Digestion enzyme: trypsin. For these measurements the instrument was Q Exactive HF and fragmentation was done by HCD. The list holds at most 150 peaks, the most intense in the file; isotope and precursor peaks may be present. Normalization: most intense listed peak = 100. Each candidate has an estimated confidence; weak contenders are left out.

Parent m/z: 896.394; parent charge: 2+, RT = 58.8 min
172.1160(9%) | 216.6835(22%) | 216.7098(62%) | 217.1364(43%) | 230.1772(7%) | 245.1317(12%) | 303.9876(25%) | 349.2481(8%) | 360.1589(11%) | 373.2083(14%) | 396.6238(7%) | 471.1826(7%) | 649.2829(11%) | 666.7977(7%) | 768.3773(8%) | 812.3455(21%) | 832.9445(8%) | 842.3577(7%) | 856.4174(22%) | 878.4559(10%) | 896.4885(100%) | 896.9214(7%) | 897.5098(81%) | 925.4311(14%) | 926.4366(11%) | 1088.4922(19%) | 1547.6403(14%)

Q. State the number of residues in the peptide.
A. 15 residues in total.

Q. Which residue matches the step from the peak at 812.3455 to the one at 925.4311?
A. gap=113.0856; residue=leucine or isoleucine (L/I); residue mass=113.0841

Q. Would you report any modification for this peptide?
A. Yes, report oxidation on M11.

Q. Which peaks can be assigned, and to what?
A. 373.2083 (y3) | 649.2829 (y5) | 812.3455 (y6) | 925.4311 (y7) | 1088.4922 (y8) | 1547.6403 (y13) | 245.1317 (b2) | 360.1589 (b3) | 217.1364 (a2) | 926.4366 (y7 isotope)

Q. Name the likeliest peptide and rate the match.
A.
1. MIDTGDAYIYM(ox)EPEK	0.99

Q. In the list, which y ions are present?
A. y3, y5, y6, y7, y8 and y13.